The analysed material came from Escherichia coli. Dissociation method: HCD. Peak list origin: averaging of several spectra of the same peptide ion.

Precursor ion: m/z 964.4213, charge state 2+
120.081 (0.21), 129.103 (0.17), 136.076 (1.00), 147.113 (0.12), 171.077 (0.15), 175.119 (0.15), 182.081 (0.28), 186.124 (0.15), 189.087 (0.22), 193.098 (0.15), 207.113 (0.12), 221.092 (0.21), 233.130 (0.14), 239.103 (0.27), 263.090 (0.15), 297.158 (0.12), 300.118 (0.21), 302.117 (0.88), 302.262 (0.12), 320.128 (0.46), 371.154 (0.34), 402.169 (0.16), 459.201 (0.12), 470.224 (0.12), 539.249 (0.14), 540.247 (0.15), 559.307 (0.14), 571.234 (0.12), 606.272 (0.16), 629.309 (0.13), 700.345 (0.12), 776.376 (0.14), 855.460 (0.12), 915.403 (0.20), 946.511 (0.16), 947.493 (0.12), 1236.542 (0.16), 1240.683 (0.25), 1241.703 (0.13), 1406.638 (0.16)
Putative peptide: STMMAGLSYAHFTQYGY, 0.99
Modifications: none | Chemical formula: C87H122N20O26S2 | Theoretical neutral mass: 1926.8281 Da | Cleavages seen: 8 of 16 | Organism: Escherichia coli | Residues whose order the peaks leave open: S1-T2, M4-A5, G6-L7, S8-A10, H11-Q14
Interpreted peaks:
immonium F	120.08
immonium Y	136.08
b2-H2O	171.08
y1	182.08
b2	189.09
y2-H2O	221.09
y2	239.10
internal MM	263.09
b3-H2O	302.12
b3	320.13
y3	402.17
internal SYAH	459.20
internal FTQY	540.25
y7	915.40
y10	1236.54
y12	1406.64